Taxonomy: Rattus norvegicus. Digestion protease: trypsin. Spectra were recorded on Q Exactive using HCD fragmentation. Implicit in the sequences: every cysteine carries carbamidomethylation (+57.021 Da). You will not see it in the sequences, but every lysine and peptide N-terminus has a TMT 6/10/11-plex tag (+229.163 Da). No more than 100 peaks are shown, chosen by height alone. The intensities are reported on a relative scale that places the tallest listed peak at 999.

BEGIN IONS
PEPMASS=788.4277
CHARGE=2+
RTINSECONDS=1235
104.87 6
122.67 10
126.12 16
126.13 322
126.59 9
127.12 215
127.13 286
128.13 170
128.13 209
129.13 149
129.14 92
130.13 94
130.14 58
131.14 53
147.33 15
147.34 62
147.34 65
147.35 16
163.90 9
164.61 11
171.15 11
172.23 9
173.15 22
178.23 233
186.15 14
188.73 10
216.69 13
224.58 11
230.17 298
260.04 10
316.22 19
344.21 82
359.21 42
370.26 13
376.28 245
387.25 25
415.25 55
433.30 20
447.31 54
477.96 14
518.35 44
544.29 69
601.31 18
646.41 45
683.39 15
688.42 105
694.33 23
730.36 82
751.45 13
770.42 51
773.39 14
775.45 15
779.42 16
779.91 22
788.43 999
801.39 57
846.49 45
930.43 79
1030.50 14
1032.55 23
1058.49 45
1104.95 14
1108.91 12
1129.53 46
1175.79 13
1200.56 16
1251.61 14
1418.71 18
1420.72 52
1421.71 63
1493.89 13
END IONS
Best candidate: NAEGEAEQAAK
Conf.: very likely
Elemental formula: C60[13C]8H112N16[15N]2O24
Calculated monoisotopic mass: 1574.8306 Da
Precursor mass error: +6.5 ppm
Share of listed intensity explained: 60%
Cleavages seen: 10 of 10
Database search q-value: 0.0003
Precursor neutral mass: 1574.841 Da
Ion assignments:
- 126.13: reporter ion
- 230.17: intact tag
- 127.13: reporter ion
- 376.28: y1
- 127.12: reporter ion
- 128.13: reporter ion
- 128.13: reporter ion
- 129.13: reporter ion
- 130.13: reporter ion
- 129.14: reporter ion
- 730.36: b5
- 344.21: b1
- 930.43: b7
- 544.29: b3
- 130.14: reporter ion
- 801.39: b6
- 415.25: b2
- 447.31: y2
- 131.14: reporter ion
- 1129.53: b9
- 1058.49: b8
- 646.41: y4
- 846.49: y6
- 518.35: y3
- 387.25: a2
- 1032.55: y8
- 779.91: precursor-NH3 2+
- 316.22: a1
- 601.31: b4
- 1200.56: b10
- 779.42: precursor-H2O 2+
- 126.12: reporter ion
- 775.45: y5
- 1030.50: a8